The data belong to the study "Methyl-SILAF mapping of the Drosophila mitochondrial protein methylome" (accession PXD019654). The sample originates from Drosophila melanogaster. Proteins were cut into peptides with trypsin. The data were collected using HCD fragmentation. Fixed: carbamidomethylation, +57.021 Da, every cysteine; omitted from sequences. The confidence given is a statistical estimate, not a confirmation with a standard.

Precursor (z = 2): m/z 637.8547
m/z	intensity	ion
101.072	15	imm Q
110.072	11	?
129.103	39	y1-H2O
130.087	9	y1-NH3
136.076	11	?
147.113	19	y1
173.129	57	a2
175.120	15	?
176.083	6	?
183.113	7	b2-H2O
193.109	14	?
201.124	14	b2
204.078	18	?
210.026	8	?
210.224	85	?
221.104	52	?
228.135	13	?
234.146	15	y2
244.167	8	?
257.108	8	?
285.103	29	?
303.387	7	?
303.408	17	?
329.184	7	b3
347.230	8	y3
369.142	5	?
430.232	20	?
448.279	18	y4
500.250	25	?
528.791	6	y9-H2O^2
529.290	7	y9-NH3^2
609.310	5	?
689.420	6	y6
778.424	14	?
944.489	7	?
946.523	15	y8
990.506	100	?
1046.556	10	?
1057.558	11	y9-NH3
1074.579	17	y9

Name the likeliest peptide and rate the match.
TVQEQQLTLSK
Confidence: firm
Runners-up: none found

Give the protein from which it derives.
hydroxyacylglutathione hydrolase (CG4365-RC, H1UUD4), residues 140 to 150; the same sequence is also encoded elsewhere (other genes: 1).